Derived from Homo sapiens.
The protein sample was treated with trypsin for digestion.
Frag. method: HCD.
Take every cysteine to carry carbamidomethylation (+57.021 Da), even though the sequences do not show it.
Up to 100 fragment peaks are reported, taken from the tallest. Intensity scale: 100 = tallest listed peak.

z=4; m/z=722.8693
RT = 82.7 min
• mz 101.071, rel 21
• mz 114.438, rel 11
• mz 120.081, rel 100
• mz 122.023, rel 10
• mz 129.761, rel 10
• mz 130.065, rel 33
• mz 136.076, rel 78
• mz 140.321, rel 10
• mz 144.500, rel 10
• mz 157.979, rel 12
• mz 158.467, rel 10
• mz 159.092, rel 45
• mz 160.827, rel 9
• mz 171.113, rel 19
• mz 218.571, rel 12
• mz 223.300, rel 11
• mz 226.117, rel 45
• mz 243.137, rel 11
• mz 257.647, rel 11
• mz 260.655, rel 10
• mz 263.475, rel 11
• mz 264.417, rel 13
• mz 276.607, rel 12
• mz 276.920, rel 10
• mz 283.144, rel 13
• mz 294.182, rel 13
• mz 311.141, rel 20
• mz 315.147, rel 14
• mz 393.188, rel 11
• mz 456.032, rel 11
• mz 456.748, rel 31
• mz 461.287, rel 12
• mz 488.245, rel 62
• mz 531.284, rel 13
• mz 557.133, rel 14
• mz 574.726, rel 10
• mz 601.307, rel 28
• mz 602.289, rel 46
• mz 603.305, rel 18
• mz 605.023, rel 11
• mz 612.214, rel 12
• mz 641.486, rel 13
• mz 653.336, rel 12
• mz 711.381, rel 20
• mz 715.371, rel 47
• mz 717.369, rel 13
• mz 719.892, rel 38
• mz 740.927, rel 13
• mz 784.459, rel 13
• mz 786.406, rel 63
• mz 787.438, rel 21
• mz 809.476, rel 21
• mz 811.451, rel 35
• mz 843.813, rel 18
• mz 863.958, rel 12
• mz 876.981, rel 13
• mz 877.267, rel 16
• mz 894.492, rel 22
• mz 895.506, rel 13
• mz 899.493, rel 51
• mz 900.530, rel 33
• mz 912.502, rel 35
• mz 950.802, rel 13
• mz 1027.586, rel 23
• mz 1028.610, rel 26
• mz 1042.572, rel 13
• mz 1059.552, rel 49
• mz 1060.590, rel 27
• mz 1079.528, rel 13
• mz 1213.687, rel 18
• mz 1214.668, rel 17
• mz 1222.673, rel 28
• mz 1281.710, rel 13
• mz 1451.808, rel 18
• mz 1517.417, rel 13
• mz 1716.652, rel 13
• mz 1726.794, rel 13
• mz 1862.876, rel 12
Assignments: y4 = 488.245, y5 +N = 602.289, y6 +L = 715.371, y7 +A = 786.406, y8 +L = 899.493, b8^2+ = 456.748, b9 +F = 1059.552, internal PQWQL = 653.336, imm. Q = 101.071, imm. F = 120.081, imm. Y = 136.076, imm. W = 159.092
Best match: SDRIEPLTFYLDPQWQLALNPSER
How sure: strong
Modified residues: none
Bond coverage: 7 of 23
Taxon: Homo sapiens
Observed mass: 2887.448 Da